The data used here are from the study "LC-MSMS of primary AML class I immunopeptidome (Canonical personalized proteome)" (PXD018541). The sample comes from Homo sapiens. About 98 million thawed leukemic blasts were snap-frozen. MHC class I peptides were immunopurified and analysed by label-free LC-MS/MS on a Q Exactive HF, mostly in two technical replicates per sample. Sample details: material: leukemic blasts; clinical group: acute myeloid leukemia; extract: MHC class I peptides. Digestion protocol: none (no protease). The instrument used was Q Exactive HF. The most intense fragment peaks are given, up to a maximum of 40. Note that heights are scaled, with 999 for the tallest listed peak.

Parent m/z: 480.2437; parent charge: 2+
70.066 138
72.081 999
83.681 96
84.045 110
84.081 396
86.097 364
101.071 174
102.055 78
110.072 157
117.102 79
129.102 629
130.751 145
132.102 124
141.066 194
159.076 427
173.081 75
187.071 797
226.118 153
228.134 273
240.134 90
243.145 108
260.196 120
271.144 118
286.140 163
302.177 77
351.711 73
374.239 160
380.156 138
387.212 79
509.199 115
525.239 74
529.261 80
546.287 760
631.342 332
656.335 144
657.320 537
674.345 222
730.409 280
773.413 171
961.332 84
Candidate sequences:
1) GEVQGDNKL (near certain, 99%)
Chemical formula: C39H66N12O16
Calculated monoisotopic mass: 958.4720 Da
Precursor mass error: +0.9 ppm
Matched intensity: 67%
Bonds covered: 6 of 8
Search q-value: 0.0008
Taxon: Homo sapiens
Observed mass: 958.473 Da
Order not fixed by the main ion series: G1-E2, G5-D6
Fragment ions:
mz,ion
132.10,y1
260.20,y2
374.24,y3
546.29,y5
674.35,y6
773.41,y7
387.21,y7++
187.07,b2
286.14,b3
529.26,y5-NH3
656.34,y6-H2O
657.32,y6-NH3
159.08,a2
228.13,internal VQ
243.15,internal NK
72.08,imm V
84.05,imm E-H2O
84.08,imm K-NH3
86.10,imm L/I
101.07,imm Q
102.06,imm E